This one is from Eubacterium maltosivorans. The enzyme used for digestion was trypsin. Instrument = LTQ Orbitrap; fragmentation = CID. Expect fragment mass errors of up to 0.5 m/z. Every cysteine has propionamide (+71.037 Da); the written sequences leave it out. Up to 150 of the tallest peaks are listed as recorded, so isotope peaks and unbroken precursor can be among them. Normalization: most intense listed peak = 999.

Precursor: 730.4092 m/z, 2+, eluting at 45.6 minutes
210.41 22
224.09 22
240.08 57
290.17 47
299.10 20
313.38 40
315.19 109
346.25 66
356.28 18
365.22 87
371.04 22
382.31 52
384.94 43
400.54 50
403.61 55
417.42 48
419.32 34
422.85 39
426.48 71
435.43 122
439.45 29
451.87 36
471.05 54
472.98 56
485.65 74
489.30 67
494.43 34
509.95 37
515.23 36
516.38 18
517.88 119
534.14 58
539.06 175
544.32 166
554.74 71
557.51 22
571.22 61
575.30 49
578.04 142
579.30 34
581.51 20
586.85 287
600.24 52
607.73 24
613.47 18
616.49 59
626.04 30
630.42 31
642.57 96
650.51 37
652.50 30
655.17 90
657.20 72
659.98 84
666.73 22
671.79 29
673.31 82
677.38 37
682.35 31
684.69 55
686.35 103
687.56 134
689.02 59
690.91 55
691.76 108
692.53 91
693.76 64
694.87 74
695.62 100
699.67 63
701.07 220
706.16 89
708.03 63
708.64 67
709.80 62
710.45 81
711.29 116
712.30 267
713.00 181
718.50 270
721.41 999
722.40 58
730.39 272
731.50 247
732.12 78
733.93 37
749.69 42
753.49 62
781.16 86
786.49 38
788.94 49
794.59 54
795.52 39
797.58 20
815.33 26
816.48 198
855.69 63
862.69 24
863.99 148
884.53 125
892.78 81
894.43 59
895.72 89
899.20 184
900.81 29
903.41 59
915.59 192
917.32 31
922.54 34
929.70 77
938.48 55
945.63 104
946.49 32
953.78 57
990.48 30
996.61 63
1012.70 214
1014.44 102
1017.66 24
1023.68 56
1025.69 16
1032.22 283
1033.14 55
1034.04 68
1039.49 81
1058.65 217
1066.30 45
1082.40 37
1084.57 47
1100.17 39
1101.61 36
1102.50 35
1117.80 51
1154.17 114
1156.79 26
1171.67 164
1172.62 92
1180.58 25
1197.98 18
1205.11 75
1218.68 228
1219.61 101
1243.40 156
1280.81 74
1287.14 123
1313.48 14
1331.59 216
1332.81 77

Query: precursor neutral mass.
The calculation (m/z − 1.00728) × 2 returns 1458.804 Da.

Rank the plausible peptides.
KIGEESAETIIAAK
P(correct): 0.99

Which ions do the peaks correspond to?
721.41 (precursor-H2O++), 1218.68 (y12), 1058.65 (b10), 1331.59 (y13), 816.48 (y8), 1171.67 (b11), 945.63 (b9), 1219.61 (y12 iso1), 1172.62 (b11 iso1), 515.23 (y5), 946.49 (b9 iso1), 299.10 (b3)

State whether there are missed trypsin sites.
Uncut after K1; total 1.

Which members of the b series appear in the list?
b3, b9, b10 and b11.